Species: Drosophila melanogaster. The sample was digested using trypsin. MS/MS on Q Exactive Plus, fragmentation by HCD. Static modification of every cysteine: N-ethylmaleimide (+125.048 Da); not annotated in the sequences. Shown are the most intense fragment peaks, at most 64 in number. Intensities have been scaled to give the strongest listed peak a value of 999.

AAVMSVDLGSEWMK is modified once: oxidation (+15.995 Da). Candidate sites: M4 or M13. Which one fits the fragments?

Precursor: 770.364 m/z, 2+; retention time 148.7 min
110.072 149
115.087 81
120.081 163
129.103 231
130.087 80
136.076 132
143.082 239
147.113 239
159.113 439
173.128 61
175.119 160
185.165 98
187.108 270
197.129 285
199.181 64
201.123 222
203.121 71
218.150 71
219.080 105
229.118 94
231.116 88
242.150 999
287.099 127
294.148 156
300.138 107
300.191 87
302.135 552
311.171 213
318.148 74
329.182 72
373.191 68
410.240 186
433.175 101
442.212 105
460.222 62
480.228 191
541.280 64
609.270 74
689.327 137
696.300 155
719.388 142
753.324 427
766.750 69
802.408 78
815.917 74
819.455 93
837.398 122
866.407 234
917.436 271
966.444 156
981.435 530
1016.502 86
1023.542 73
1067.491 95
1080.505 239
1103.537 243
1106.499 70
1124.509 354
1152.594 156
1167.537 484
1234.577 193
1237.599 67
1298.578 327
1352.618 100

y6 at 753.324, y8 at 981.435 and y10 at 1167.537 will fit M13 but will not fit M4. M13 is the site: AAVMSVDLGSEWM(ox)K.

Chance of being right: 98%
Identified fragments:
mz,ion
115.087,a2
129.103,y1-H2O
130.087,y1-NH3
143.082,b2
147.113,y1
159.113,internal-SV-CO
187.108,internal-SV
201.123,internal-DL-CO
203.121,internal-VM-CO
219.080,internal-MS
229.118,internal-DL
231.116,internal-VM
242.150,b3
294.148,y2
300.138,internal-VMS-H2O
302.135,internal-SVD
318.148,internal-VMS
373.191,b4
433.175,internal-MSVD
442.212,b5-H2O
460.222,b5
480.228,y3
541.280,b6-H2O
609.270,y4
689.327,y6-CH4SO
696.300,y5
753.324,y6
802.408,y7-CH4SO
866.407,y7
917.436,y8-CH4SO
981.435,y8
1016.502,y9-CH4SO
1080.505,y9
1103.537,y10-CH4SO
1167.537,y10
1234.577,y11-CH4SO
1298.578,y11